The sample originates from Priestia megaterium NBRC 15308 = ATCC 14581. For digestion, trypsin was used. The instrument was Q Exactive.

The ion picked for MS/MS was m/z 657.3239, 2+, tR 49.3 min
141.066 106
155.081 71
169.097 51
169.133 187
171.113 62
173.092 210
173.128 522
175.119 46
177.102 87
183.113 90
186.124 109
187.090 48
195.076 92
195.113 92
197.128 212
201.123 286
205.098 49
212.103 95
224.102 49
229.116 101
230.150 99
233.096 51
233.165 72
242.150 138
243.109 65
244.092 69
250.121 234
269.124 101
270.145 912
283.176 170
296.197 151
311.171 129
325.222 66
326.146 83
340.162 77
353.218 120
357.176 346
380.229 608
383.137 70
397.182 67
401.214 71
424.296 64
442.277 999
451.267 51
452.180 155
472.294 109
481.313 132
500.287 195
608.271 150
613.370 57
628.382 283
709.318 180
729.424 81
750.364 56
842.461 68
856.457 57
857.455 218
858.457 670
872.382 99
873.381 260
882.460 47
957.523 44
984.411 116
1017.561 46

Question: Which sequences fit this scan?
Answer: {"SIIQYTGVSDCK": 0.99}

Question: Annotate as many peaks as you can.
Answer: y2 250.121, y4 452.180, y6 608.271, y7 709.318, y8 872.382, b2 201.123, y2-NH3 233.096, b2-H2O 183.113, b3-H2O 296.197, a2 173.128

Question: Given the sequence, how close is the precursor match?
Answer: m/z (calc) = 657.3239; error = 0.0 ppm.

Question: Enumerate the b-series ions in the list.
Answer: b2.

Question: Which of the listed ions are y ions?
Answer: y2, y4, y6, y7 and y8.